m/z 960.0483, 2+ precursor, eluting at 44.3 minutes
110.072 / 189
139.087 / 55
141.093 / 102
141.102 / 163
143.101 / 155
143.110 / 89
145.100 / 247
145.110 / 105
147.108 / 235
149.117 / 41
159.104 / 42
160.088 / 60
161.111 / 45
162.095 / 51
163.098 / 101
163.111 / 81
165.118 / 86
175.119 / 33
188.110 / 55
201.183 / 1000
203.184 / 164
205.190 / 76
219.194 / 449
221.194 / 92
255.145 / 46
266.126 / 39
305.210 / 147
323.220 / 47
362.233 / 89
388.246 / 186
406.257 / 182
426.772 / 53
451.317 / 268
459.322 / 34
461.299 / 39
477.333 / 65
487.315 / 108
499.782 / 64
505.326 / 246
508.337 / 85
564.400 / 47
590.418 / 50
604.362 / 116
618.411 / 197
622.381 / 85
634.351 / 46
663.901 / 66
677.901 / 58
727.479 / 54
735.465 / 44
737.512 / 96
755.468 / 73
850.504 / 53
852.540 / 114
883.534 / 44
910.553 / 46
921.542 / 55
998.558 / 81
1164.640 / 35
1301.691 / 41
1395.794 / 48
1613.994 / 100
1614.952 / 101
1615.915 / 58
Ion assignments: {"y1 +K[iTRAQ8plex]": 451.317, "y2 +G": 508.337, "y3 +N": 622.381, "y4 +L": 735.465, "y5 +W": 921.542, "y7 +QD": 1164.640, "y8 +H": 1301.691, "b1 +[iTRAQ8plex]-T": 406.257, "b2 +V": 505.326, "b3 +L": 618.411, "b4 +H": 755.468, "b5 +Q": 883.534, "b6 +D": 998.558, "b6 2+": 499.782, "b2-H2O": 487.315, "a2": 477.333, "a3": 590.418, "a4": 727.479, "imm. H": 110.072, "whole tag": 305.210}
Likeliest peptide: [iTRAQ8plex]-TVLHQDWLNGK[iTRAQ8plex]
How sure: confident
Calculated mass: 1918.0886 Da | Error: -3.4 ppm | Share of listed intensity explained: 30% | Bond coverage: 10 of 10 | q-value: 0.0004 | Neutral mass: 1918.082 Da | Cleavage: one end was not made by the enzyme

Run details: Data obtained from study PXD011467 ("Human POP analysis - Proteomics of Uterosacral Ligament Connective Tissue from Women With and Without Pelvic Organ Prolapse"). Source species: Homo sapiens. Recorded for this sample: material: uterosacral ligament connective tissue. Proteins were digested with trypsin. Source instrument: Q Exactive.